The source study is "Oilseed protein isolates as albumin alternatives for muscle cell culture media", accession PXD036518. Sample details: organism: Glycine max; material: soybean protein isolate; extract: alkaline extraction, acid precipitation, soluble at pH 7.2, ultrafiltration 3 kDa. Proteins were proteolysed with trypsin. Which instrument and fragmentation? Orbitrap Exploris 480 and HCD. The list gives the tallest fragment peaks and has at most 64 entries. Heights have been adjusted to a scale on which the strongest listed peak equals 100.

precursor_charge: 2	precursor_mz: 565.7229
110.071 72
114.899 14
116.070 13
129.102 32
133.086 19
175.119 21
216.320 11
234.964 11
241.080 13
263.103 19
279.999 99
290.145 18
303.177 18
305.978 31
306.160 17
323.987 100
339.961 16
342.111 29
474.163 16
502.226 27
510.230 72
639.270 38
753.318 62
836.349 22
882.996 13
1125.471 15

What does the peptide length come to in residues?
Length: 9 residues.

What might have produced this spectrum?
ETM(ox)NEGYDR [secure]

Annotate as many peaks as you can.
{"175.119": "y(1)", "290.145": "y(2)", "474.163": "b(4)-H2O", "510.230": "y(4)", "639.270": "y(5)", "753.318": "y(6)", "836.349": "y(7)-CH4SO"}

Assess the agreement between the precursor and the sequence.
Using the theoretical m/z of 565.7246, one obtains an error of -3.0 ppm.